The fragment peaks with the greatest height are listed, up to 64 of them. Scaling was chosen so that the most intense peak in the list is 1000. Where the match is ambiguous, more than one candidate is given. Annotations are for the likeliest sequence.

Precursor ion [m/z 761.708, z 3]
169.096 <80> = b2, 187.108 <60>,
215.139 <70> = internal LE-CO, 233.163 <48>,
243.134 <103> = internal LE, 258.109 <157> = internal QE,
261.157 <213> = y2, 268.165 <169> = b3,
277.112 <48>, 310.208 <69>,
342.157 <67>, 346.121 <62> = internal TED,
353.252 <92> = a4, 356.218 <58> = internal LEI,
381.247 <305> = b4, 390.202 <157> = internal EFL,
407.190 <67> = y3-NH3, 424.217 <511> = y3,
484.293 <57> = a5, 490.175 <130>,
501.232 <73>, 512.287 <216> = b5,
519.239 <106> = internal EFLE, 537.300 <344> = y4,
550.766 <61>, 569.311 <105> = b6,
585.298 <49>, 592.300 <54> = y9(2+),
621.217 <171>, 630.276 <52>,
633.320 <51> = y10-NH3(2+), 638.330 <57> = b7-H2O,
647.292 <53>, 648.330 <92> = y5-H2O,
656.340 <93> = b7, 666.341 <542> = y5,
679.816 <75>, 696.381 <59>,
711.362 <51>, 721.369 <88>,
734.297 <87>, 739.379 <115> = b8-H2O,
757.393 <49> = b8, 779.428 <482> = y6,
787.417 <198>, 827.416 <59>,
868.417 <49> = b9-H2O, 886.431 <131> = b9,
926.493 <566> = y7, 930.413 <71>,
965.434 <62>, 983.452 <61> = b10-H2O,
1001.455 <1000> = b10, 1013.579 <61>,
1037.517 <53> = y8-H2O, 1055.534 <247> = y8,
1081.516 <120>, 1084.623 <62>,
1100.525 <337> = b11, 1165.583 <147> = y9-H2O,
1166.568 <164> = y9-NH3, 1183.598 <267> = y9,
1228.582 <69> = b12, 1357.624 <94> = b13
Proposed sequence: APVIMGSTEDVQEFLEIYNK [0.95]
Calculated monoisotopic mass: 2282.1141 Da; Matched intensity: 80%

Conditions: Organism(s): Rattus norvegicus. Experimental condition: strain: Sprague-Dawley; material: liver tissue. Digestion of the proteins employed trypsin. The peptides were measured on impact II.